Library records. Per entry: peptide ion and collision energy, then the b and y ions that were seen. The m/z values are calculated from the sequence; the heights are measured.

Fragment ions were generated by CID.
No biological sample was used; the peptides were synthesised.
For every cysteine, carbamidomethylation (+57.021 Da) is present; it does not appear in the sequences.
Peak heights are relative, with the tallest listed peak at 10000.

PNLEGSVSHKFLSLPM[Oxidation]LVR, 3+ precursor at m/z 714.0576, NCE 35
[1509.81 100] = b14+
[1219.72 200] = y10+
[1091.63 3301] = y9+
[1049.54 200] = b10+
[1022.06 3501] = y18++
[983.53 900] = b18++
[965.03 10000] = y17++
[944.56 3701] = y8+
[933.99 1400] = b17++
[921.44 1000] = b9+
[908.49 6401] = y16++
[877.45 800] = b16++
[843.97 8301] = y15++
[831.48 5098] = y7+
[815.46 800] = y14++
[803.93 200] = b15++
[784.38 300] = b8+
[771.94 1000] = y13++
[755.41 4500] = b14++
[744.44 1400] = y6+
[722.41 400] = y12++
[698.86 1400] = b13++
[697.35 1500] = b7+
[678.89 2400] = y11++
[655.35 3501] = b12++
[631.36 8301] = y5+
[610.37 1899] = y10++
[598.81 2400] = b11++
[598.28 300] = b6+
[546.32 200] = y9++
[534.31 100] = y4+
[525.27 2200] = b10++
[511.25 300] = b5+
[472.78 100] = y8++
[461.22 100] = b9++
[454.23 1500] = b4+
[387.27 200] = y3+
[372.73 200] = y6++
[325.19 1600] = b3+
[316.18 600] = y5++
[274.19 200] = y2+
[212.10 1200] = b2+

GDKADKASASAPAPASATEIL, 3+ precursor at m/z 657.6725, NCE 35
[969.53 200] = y10+
[920.46 3000] = b20++
[863.92 10000] = b19++
[801.44 500] = y8+
[799.39 400] = b18++
[748.87 700] = b17++
[713.35 300] = b16++
[669.84 200] = b15++
[633.35 200] = y6+
[615.31 200] = b6+
[585.79 1000] = b13++
[501.75 700] = b11++
[245.19 200] = y2+

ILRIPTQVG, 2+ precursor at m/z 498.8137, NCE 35
[822.52 2100] = b7+
[770.45 500] = y7+
[694.46 300] = b6+
[614.35 400] = y6+
[461.30 10000] = b8++
[411.76 2100] = b7++
[383.28 900] = b3+
[303.17 100] = y3+
[227.18 200] = b2+
[175.11 500] = y2+

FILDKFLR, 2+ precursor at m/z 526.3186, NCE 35
[877.52 667] = b7+
[791.48 10000] = y6+
[678.39 5332] = y5+
[617.37 667] = b5+
[563.37 5332] = y4+
[489.27 2000] = b4+
[452.78 3333] = y7++
[439.26 667] = b7++
[435.27 3555] = y3+
[396.24 8442] = y6++
[374.24 1111] = b3+
[339.70 667] = y5++
[288.20 444] = y2+
[282.19 1333] = y4++
[261.16 3555] = b2+
[175.12 667] = y1+

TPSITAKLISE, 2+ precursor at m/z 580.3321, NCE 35
[1012.60 1000] = b10+
[961.56 1899] = y9+
[925.57 5498] = b9+
[874.52 800] = y8+
[812.49 2300] = b8+
[761.44 6299] = y7+
[699.40 500] = b7+
[660.39 2000] = y6+
[589.36 1600] = y5+
[571.31 10000] = b6+
[529.81 2900] = y10++
[506.81 2000] = b10++
[500.27 800] = b5+
[481.28 400] = y9++
[463.29 8701] = b9++
[461.26 500] = y4+
[406.75 1300] = b8++
[399.22 900] = b4+
[381.22 1500] = y7++
[348.18 2300] = y3+
[286.14 400] = b3+
[235.09 5000] = y2+
[199.11 1200] = b2+

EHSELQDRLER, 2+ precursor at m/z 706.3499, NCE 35
[1282.65 645] = y10+
[1237.58 2258] = b10+
[1108.54 323] = b9+
[929.52 645] = y7+
[839.35 2903] = b7+
[688.37 6128] = y5+
[641.83 10000] = y10++
[573.35 5483] = y4+
[465.26 1613] = y7++
[417.25 968] = y3+
[267.11 323] = b2+

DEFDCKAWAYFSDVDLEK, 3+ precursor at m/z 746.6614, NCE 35
[1286.51 1500] = b10+
[1186.56 1200] = y10+
[1123.45 3999] = b9+
[1115.53 3301] = y9+
[1061.97 500] = y17++
[1052.41 1700] = b8+
[1046.44 1899] = b17++
[997.45 4399] = y16++
[981.91 900] = b16++
[952.46 8599] = y8+
[925.37 1500] = b15++
[923.92 1500] = y15++
[867.86 2200] = b14++
[866.33 2400] = b7+
[818.32 1500] = b13++
[805.39 10000] = y7+
[795.30 900] = b6+
[786.39 600] = y13++
[760.81 1000] = b12++
[722.34 900] = y12++
[718.36 6699] = y6+
[717.30 6602] = b11++
[686.82 1400] = y11++
[667.20 600] = b5+
[643.76 7300] = b10++
[603.33 1400] = y5+
[593.78 600] = y10++
[562.23 1801] = b9++
[558.27 3000] = y9++
[526.71 1000] = b8++
[507.17 500] = b4+
[504.27 2400] = y4+
[476.73 2600] = y8++
[433.67 300] = b7++
[403.20 400] = y7++
[398.15 300] = b6++
[392.15 500] = b3+
[389.24 500] = y3+
[359.68 200] = y6++
[276.16 500] = y2+
[245.08 900] = b2+

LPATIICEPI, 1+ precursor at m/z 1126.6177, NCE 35
[1013.53 200] = y9+
[995.52 800] = b9+
[898.47 10000] = b8+
[769.43 800] = b7+
[744.40 100] = y6+
[631.31 200] = y5+
[609.40 1300] = b6+
[496.31 1600] = b5+
[383.23 400] = b4+

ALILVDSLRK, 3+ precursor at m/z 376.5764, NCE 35
[528.84 300] = y9++
[472.30 10000] = y8++
[416.30 2200] = y3+
[359.22 400] = y6++
[298.21 300] = b3+
[252.17 200] = y4++
[185.13 1300] = b2+

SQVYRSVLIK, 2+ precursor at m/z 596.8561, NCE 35
[1046.60 9502] = b9+
[977.61 1500] = y8+
[933.52 10000] = b8+
[878.55 1600] = y7+
[820.43 3301] = b7+
[721.36 400] = b6+
[715.48 400] = y6+
[634.33 700] = b5+
[559.38 500] = y5+
[553.34 600] = y9++
[523.80 300] = b9++
[489.31 600] = y8++
[478.23 200] = b4+
[472.35 200] = y4+
[467.26 900] = b8++
[439.78 300] = y7++
[410.72 300] = b7++
[373.28 1000] = y3+
[361.19 200] = b6++
[315.17 400] = b3+
[260.20 1400] = y2+
[216.10 900] = b2+

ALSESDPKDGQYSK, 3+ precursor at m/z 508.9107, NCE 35
[727.34 100] = y13++
[670.80 10000] = y12++
[627.29 200] = y11++
[603.26 700] = b6+
[562.76 200] = y10++
[461.74 7002] = y8++
[401.20 100] = b4+
[185.13 500] = b2+

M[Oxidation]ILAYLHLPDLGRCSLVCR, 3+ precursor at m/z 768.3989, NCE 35
[1183.62 1639] = b10+
[1120.57 656] = y9+
[1078.58 492] = y18++
[1068.59 328] = b9+
[1065.04 328] = b18++
[1022.03 8198] = y17++
[1007.49 328] = y8+
[985.02 328] = b17++
[971.54 1147] = b8+
[965.49 10000] = y16++
[950.47 328] = y7+
[929.97 6724] = y15++
[858.45 820] = b7+
[848.44 3770] = y14++
[794.36 492] = y6+
[791.90 6064] = y13++
[755.42 328] = b13++
[723.37 2788] = y12++
[721.40 984] = b6+
[666.83 3770] = y11++
[648.85 492] = b11++
[634.33 164] = y5+
[618.30 492] = y10++
[608.31 656] = b5+
[592.31 164] = b10++
[560.79 9507] = y9++
[504.25 820] = y8++
[486.27 164] = b8++
[445.25 492] = b4+
[374.21 1311] = b3+
[261.13 492] = b2+